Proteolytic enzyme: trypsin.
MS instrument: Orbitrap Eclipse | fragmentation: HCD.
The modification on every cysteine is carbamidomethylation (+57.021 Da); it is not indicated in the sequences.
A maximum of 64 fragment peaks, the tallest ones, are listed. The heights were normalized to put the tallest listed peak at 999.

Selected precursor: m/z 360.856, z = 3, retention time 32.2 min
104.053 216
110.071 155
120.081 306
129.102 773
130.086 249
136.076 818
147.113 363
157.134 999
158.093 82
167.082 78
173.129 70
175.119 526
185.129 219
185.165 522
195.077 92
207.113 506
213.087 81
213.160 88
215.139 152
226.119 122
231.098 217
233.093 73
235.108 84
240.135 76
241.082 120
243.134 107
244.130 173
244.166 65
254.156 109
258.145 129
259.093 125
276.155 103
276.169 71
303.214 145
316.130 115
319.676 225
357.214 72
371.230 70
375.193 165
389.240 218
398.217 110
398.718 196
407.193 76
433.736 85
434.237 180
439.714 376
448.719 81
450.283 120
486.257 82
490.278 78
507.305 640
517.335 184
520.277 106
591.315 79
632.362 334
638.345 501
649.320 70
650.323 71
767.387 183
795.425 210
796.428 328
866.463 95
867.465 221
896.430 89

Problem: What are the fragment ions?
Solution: 104.053 imm. M, 120.081 imm. F, 157.134 a2+, 158.093 y1-NH3+, 175.119 y1+, 185.129 b2+, 254.156 y4++, 303.214 y2+, 319.676 y5++, 375.193 y6-H2O++, 439.714 y7-H2O++, 448.719 y7++, 450.283 y3+, 490.278 y4-NH3+, 507.305 y4+, 638.345 y5+, 767.387 y6+, 896.430 y7+

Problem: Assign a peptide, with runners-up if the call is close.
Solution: {"AIEEMGFKR": "99%"}
Apparently also in the isolation window: VLAYDKLEK, charge 3, m/z 360.21; its peaks: 147.113 y1+, 213.160 b2+, 276.155 y2+, 389.240 y3+, 517.335 y4+, 632.362 y5+, 795.425 y6+, 866.463 y7+